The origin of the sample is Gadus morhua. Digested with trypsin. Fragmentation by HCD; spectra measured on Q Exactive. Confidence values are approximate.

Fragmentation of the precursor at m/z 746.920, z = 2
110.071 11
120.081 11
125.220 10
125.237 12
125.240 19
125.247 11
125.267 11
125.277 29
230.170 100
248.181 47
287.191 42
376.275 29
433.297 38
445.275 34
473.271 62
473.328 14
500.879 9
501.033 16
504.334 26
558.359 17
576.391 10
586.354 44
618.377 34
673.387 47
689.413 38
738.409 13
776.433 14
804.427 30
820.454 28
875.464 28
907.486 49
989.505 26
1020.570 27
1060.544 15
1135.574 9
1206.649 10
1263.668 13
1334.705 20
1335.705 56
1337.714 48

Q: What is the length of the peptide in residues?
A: 10 residues.

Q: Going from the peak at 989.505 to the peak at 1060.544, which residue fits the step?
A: That is a gap of 71.039, so it matches alanine (A) (residue mass 71.037).

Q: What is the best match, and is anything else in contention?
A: [TMT6plex]-GWLSMANAGK[TMT6plex] (almost certain, 99%)

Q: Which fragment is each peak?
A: y1 376.275, y2 433.297, y3 504.334, y4 618.377, y5 689.413, y6 820.454, y7 907.486, y8 1020.570, y9 1206.649, b1 287.191, b2 473.271, b3 586.354, b4 673.387, b5 804.427, b6 875.464, b7 989.505, b8 1060.544, a2 445.275, a3 558.359, a5 776.433, prec-17^2 738.409, cleaved tag 230.170

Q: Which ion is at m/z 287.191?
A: The peak at m/z 287.191 comes from b1, that is, the first residue (G), charge 1+.

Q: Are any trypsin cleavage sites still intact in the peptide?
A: No.

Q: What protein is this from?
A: Peptidyl-prolyl cis-trans isomerase (ppib, A0A8C4ZSH5), residues 136 to 145.

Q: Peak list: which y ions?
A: y1, y2, y3, y4, y5, y6, y7, y8 and y9.